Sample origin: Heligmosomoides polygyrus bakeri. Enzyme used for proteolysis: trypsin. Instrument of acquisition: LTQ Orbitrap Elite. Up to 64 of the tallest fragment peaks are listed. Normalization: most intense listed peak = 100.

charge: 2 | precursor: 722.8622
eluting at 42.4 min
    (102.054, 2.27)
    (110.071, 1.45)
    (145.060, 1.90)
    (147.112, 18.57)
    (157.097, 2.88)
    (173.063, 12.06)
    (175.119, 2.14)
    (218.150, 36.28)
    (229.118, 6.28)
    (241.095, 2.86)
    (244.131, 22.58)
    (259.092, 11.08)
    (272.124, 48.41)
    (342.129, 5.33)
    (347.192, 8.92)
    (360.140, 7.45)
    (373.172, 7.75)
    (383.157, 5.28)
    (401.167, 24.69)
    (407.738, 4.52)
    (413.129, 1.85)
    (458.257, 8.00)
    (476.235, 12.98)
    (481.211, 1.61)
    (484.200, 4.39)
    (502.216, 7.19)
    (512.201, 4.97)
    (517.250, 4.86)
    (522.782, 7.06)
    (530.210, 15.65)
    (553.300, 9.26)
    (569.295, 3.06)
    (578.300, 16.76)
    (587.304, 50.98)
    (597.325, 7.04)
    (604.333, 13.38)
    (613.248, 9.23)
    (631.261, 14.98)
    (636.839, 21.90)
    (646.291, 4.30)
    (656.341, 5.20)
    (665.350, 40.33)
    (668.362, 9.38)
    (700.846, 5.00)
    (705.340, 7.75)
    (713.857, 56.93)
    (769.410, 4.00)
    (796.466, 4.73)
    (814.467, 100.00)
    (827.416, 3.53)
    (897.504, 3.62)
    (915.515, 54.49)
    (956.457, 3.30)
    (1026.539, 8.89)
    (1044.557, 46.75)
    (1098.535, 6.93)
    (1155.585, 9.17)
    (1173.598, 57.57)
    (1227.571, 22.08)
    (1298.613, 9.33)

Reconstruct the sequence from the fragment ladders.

Precursor: m/z 722.8622; charge: 2+; neutral mass: 1443.710 Da.

y-ion series, C-terminus onward, starting at 19.018 (water plus a proton):
y1 147.112: +128.094 = K
y2 218.150: +71.038 = A
y3 347.192: +129.042 = E
y4 476.235: +129.043 = E
y5 604.333: +128.098 = K
y7 814.467: +210.134 = a gap (could be L/I + P, in either order)
y8 915.515: +101.048 = T
y9 1044.557: +129.042 = E
y10 1173.598: +129.041 = E
Mass difference, last y ion to MH+: 271.12 = a gap (could be D + R, in either order)

b-ion series, N-terminus onward, starting at 1.007 (a proton):
b? 272.124: +271.117 = a gap (could be D + R, in either order)
b? 401.167: +129.043 = E
b? 530.210: +129.043 = E
b? 631.261: +101.051 = T
b? 1098.535: +467.274 = residues not identified by this step
b? 1227.571: +129.036 = E
b? 1298.613: +71.042 = A
MH+ minus water minus the last b ion: 128.09 = K

These singly charged ions give only part of the sequence: [271.117]EET[210.134]KEEAK.

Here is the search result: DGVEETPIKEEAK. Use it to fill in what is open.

271.117 = DGV (calculated 271.117)
210.134 = PI (calculated 210.137)
The whole peptide comes to 1443.709 Da, against 1443.710 measured.

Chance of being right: 99%
Fragment assignments:
  147.112 y1
  218.150 y2
  347.192 y3
  476.235 y4
  604.333 y5
  814.467 y7
  407.738 y7²⁺
  915.515 y8
  458.257 y8²⁺
  1044.557 y9
  522.782 y9²⁺
  1173.598 y10
  587.304 y10²⁺
  636.839 y11²⁺
  665.350 y12²⁺
  272.124 b3
  401.167 b4
  530.210 b5
  631.261 b6
  1098.535 b10
  1227.571 b11
  1298.613 b12
  897.504 y8-H2O
  1026.539 y9-H2O
  1155.585 y10-H2O
  578.300 y10-H2O²⁺
  656.341 y12-H2O²⁺
  383.157 b4-H2O
  512.201 b5-H2O
  613.248 b6-H2O
  145.060 a2
  244.131 a3
  373.172 a4
  502.216 a5
  713.857 precursor-H2O²⁺
  157.097 GV internal
  229.118 VE internal
  259.092 EE internal
  342.129 EET-H2O internal
  360.140 EET internal
  597.325 PIKEE internal
  668.362 PIKEEA internal
  102.054 imm. E